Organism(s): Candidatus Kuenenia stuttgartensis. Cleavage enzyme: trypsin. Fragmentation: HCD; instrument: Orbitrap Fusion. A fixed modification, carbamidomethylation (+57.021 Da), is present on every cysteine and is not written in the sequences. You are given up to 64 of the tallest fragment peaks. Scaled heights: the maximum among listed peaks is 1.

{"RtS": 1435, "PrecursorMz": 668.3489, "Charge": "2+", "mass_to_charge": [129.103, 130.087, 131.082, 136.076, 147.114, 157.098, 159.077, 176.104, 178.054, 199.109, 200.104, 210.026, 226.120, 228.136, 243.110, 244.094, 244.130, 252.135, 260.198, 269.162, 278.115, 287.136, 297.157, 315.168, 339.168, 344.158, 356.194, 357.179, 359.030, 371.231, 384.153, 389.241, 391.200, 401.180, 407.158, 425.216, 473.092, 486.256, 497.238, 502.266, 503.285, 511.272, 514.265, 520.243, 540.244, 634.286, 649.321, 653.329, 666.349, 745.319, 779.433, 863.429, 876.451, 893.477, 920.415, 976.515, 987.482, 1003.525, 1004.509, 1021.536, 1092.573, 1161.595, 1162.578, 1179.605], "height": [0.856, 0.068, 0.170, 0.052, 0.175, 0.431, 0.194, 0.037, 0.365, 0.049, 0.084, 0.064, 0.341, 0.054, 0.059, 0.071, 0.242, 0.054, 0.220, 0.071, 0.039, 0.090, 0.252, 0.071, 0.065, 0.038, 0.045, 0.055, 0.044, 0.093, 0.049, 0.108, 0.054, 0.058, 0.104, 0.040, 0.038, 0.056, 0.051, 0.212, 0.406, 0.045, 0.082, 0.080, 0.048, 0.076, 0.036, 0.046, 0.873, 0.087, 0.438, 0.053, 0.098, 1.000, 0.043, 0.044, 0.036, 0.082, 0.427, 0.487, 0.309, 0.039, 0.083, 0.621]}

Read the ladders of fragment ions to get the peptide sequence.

A neutral mass of 1334.683 Da follows from the precursor at m/z 668.3489 with charge 2+.

The y ladder begins at 19.018 (water plus a proton) and is read from the C-terminus:
y1 147.114: +128.096 = K
y2 260.198: +113.084 = L/I
y3 389.241: +129.043 = E
y4 503.285: +114.044 = N
y5 666.349: +163.064 = Y
y6 779.433: +113.084 = L/I
y7 893.477: +114.044 = N
y8 1021.536: +128.059 = Q
y9 1092.573: +71.037 = A
y10 1179.605: +87.032 = S
Taking the last y ion from MH+ leaves 156.09 = a gap that may be R, or G + V (this step gives no order)

Reading from the N-terminal end, the b series starts at a proton (1.007):
b ion 157.098: +156.091 = a gap that may be R, or G + V (this step gives no order)
b ion 244.130: +87.032 = S
b ion 315.168: +71.038 = A

These steps get as far as {156.091}SAQNLYNELK, leaving the gaps open. Each L may be isoleucine.

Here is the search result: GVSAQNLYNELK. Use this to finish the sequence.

156.091 Da is GV, whose residues add up to 156.090.
The peptide's calculated mass is 1334.683 Da.

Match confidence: 0.99
Peak assignments:
y1: 147.114
y2: 260.198
y3: 389.241
y4: 503.285
y5: 666.349
y6: 779.433
y7: 893.477
y8: 1021.536
y8(2+): 511.272
y9: 1092.573
y10: 1179.605
b2: 157.098
b3: 244.130
b4: 315.168
y1-NH3: 130.087
y3-H2O: 371.231
y4-NH3: 486.256
y5-NH3: 649.321
y7-NH3: 876.451
y8-H2O: 1003.525
y8-NH3: 1004.509
y8-H2O(2+): 502.266
y10-H2O: 1161.595
y10-NH3: 1162.578
b3-H2O: 226.120
b4-H2O: 297.157
b5-H2O: 425.216
b6-NH3: 540.244
b7-NH3: 653.329
a2: 129.103
int SA-CO: 131.082
int SA: 159.077
int AQ: 200.104
int NL: 228.136
int QN: 243.110
int NE: 244.094
int YN: 278.115
int SAQ: 287.136
int NEL-H2O: 339.168
int QNL: 356.194
int NEL: 357.179
int NLY: 391.200
int SAQN: 401.180
int YNE: 407.158
int LYNE: 520.243
Imm-Y: 136.076